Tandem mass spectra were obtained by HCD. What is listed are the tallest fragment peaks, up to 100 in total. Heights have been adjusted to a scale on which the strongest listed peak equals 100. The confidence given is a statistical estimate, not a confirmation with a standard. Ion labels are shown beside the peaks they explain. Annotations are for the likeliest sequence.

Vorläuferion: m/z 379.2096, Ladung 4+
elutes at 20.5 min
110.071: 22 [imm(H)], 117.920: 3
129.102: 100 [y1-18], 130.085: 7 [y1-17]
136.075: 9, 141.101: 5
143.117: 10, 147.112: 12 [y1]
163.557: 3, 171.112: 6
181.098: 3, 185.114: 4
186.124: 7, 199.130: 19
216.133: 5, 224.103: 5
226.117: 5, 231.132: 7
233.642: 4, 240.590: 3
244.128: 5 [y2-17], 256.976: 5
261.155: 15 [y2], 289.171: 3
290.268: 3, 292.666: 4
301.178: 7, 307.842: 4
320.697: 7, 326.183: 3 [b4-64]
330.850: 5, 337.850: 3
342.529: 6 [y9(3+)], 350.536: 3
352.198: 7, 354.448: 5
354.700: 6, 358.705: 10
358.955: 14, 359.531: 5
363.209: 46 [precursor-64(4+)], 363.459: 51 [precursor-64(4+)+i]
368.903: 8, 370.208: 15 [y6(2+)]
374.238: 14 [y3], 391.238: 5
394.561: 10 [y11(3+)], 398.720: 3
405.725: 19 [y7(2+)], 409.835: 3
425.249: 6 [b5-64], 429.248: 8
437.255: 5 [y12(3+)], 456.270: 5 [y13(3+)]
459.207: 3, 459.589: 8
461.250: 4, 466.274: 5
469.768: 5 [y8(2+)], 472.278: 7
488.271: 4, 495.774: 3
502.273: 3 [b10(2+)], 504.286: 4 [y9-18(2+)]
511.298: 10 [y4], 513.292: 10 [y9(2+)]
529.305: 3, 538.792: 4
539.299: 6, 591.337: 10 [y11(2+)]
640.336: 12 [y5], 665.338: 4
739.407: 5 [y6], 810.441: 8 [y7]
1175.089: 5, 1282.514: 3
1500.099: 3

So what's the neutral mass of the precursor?
1512.809 Da, found by subtracting 1.00728 from the m/z and multiplying the difference by 4.

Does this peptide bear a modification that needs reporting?
Yes, oxidation on M1.

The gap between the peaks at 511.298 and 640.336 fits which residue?
Subtraction gives 129.038, which matches the residue mass of glutamate (E) (129.043).

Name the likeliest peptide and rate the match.
1. M[Oxidation]GKGVSKAVEHINK | secure

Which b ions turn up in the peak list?
b10.